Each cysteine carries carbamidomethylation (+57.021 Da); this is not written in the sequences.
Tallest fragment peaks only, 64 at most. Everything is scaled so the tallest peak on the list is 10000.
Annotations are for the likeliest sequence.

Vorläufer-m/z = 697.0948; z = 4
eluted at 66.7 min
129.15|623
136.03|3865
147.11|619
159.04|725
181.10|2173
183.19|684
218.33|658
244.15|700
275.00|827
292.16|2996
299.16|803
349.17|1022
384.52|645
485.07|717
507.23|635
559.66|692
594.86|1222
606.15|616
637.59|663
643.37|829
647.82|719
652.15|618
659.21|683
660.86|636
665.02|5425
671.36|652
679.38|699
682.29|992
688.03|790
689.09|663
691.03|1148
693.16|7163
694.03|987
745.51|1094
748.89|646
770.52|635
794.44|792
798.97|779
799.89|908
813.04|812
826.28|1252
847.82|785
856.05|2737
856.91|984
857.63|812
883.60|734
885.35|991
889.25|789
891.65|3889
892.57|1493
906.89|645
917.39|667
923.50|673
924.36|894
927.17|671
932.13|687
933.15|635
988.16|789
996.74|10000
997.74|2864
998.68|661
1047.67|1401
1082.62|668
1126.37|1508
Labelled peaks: {"y1": 147.11, "y6": 643.37, "y8": 917.39, "y14^2+": 770.52, "y15^2+": 798.97, "y16^2+": 856.05, "y17^2+": 891.65, "y17^3+": 594.86, "y19^2+": 996.74, "y19^3+": 665.02, "y21^2+": 1082.62, "y22^2+": 1126.37, "b2": 292.16, "b3": 349.17, "b7": 794.44, "y1-18": 129.15, "immonium Y": 136.03, "immonium W": 159.04}
Peptide: YQGWSATPIANGSLGHDIHHPRGDAK (prob. 0.99)
Modified residues: none | Theoretical neutral mass: 2784.3481 Da | Precursor mass error: +0.7 ppm | Intensity explained: 45% | Backbone bonds with an ion: 12 of 25 | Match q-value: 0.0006 | Cleavage: one end was not made by the enzyme

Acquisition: Proteins were cut into peptides with trypsin. Acquisition details: instrument Orbitrap Fusion, fragmentation HCD. MS2 resolution: low (0.5 m/z tolerance).